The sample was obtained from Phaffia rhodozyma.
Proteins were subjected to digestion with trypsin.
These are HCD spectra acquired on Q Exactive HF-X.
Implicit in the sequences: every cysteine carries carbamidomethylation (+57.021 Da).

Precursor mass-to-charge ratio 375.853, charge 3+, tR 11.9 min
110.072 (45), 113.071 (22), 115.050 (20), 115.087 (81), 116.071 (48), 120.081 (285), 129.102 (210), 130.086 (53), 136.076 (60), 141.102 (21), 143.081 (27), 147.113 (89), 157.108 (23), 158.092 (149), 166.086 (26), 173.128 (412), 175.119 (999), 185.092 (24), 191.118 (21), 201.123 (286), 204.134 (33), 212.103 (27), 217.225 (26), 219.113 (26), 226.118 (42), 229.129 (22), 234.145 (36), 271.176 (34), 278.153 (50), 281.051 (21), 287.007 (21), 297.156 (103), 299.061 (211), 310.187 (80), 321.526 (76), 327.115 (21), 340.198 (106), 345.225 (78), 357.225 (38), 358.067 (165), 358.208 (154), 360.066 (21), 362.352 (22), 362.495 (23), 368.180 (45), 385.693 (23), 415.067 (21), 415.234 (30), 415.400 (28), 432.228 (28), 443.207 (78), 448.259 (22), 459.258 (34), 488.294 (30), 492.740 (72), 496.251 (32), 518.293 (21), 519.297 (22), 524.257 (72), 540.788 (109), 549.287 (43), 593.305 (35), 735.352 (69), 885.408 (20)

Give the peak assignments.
{"175.119": "y1 +R", "524.257": "y4 +PHD", "735.352": "y6 +PN", "368.180": "y6++", "432.228": "y7++ +K", "157.108": "y1-H2O", "158.092": "y1-NH3", "340.198": "internal KPN", "110.072": "immonium H", "120.081": "immonium F"}

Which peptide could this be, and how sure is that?
FDKPNPHDR
Confidence: near certain
Could also be: nothing close

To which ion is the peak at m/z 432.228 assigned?
m/z 432.228 is y7++: the last 7 residues (KPNPHDR), charge 2+.